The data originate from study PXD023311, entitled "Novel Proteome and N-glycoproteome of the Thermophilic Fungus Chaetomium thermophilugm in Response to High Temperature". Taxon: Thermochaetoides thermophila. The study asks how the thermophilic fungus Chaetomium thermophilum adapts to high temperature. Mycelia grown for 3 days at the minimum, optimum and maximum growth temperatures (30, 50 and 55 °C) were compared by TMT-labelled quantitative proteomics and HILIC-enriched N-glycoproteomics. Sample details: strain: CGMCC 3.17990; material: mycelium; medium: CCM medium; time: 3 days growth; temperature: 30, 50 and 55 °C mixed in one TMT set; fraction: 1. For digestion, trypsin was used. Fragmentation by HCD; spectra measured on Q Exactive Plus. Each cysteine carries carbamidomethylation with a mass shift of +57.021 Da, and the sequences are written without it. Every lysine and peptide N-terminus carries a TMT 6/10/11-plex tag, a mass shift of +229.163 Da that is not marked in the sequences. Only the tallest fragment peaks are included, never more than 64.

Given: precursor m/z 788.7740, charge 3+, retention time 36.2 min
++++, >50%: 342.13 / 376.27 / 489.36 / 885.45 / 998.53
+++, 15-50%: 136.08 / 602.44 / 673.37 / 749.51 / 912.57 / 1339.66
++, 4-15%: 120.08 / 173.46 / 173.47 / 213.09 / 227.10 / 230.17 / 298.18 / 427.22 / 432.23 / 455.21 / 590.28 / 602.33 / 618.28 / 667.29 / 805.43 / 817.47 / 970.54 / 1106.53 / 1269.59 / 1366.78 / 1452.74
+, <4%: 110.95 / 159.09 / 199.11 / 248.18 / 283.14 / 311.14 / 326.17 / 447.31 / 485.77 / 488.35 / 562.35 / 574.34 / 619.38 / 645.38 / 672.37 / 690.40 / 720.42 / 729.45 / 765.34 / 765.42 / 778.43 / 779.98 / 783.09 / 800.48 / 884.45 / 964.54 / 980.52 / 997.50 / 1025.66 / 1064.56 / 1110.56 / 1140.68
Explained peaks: b8 998.53 | b7 885.45 | int PED 342.13 | y1 376.27 | y2 489.36 | b5 673.37 | y4 749.51 | y3 602.44 | y5 912.57 | imm(Y) 136.08 | b11 1339.66 | int DIPE 455.21 | b4 602.33 | whole tag 230.17 | int PD 213.09 | int PE 227.10 | int PDIPED 667.29 | imm(F) 120.08 | y9 1366.78 | b12 1452.74 | int PEDLY 618.28 | a8 970.54 | b2 432.23 | y7 1140.68 | int YF-28 283.14 | a5 645.38 | int PE-28 199.11 | y6 1025.66 | int PDI 326.17 | a4 574.34 | int YF 311.14 | b8-18 980.52 | prec-17(3+) 783.09 | int PEDLYF 765.34
Call: SN(+0.98)GLAPDIPEDLYFLIK (prob. 98%)
Chemical formula: C105[13C]8H176N20[15N]2O32
Monoisotopic mass: 2363.3030 Da
Error: -1.2 ppm
Explained intensity: 83%
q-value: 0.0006
Source protein: 40S ribosomal protein S13-like protein (CTHT_0003530, G0RZM9)
Location: 77-93
Organism: Chaetomium thermophilum
Neutral mass: 2363.300 Da